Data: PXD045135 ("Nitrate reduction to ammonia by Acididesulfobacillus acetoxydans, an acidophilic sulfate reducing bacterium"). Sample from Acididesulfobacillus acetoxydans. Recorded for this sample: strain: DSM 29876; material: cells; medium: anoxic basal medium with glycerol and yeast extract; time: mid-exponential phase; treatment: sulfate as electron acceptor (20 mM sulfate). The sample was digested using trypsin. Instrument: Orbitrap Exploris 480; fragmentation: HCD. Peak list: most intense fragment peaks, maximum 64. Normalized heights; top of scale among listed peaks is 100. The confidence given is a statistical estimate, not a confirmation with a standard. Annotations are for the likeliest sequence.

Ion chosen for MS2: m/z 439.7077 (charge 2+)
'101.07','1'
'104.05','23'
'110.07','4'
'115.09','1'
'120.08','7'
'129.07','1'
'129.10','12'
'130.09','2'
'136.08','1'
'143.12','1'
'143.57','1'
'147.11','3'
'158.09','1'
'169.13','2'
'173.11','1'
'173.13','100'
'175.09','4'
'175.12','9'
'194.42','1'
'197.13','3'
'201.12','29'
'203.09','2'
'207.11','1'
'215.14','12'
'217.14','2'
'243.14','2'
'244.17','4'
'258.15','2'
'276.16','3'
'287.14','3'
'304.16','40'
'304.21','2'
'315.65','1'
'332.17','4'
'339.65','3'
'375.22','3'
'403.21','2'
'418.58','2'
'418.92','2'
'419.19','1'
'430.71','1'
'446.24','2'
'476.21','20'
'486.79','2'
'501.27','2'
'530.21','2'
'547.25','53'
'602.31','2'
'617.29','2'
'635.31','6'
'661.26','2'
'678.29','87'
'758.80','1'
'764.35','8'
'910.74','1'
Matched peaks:
175.12: y1 +R
304.16: y2 +E
419.19: y3 +D
476.21: y4 +G
547.25: y5 +A
678.29: y6 +M
339.65: y6++
201.12: b2 +SL
332.17: b3 +M
158.09: y1-NH3
661.26: y6-NH3
173.13: a2
101.07: int AG-CO
129.07: int AG
175.09: int MA-CO
203.09: int MA
104.05: Imm-M
Peptide call: SLMAGDER (high)
Molecular formula: C34H59N11O14S
Calculated mass: 877.3964 Da
Error: +5.1 ppm
Intensity explained: 78%
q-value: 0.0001
Taxon: Acididesulfobacillus acetoxydans